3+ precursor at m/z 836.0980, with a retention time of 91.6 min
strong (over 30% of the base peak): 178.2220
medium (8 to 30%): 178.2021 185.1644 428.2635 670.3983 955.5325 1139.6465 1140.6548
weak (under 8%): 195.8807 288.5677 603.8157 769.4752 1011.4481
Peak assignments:
428.2635,y(4)
670.3983,y(5)
769.4752,y(6)
955.5325,y(8)
1139.6465,y(10)
185.1644,a(2)
1140.6548,y(10) 13C
Candidates, best first: {"LVQTTYEC[+57.0215]LMQAIDAVK[+114.0429]PGVR": 0.90}
Chemical formula: C108H180N30O34S2
Theoretical neutral mass: 2505.2720 Da
Precursor mass error: +0.1 ppm
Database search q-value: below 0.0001
From protein: Methionine aminopeptidase 1 (METAP1, P53582)
Residues: 248-268
Protein's organism: Homo sapiens

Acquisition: The sample comes from Homo sapiens. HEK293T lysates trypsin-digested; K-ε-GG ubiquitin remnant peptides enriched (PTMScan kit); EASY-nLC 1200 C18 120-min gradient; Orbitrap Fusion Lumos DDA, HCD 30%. For digestion, trypsin was used. The peptide ions were fragmented by HCD; the mass spectrometer was Orbitrap Fusion Lumos.